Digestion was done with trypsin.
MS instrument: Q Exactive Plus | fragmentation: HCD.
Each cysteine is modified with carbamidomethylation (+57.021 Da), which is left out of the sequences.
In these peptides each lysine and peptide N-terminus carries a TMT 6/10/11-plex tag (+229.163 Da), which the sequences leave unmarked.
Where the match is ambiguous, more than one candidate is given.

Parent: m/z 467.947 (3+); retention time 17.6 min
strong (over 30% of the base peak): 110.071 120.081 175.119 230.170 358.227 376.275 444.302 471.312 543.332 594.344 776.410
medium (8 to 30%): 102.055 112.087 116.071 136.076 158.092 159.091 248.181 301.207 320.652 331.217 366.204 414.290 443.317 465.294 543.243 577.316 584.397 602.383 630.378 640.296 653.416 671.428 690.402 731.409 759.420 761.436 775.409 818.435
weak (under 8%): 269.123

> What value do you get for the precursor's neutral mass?
Neutral mass: 1400.819 Da; formula: (m/z − 1.00728) × 3.

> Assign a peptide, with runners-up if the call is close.
#1 QIISHW[Dioxidation]K | 0.90

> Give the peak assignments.
110.071 is H immonium, 230.170 is whole tag, 471.312 is b2, 358.227 is b1, 376.275 is y1, 594.344 is y2, 584.397 is b3, 159.091 is W immonium, 671.428 is b4, 366.204 is y3++, 577.316 is y2-NH3, 731.409 is y3, 818.435 is y4, 653.416 is b4-H2O, 443.317 is a2

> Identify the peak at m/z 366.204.
The ion observed at m/z 366.204 is y3++. It represents the last 3 residues (HWK), charge 2+.

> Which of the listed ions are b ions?
b1, b2, b3 and b4.

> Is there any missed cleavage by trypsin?
Count: 0.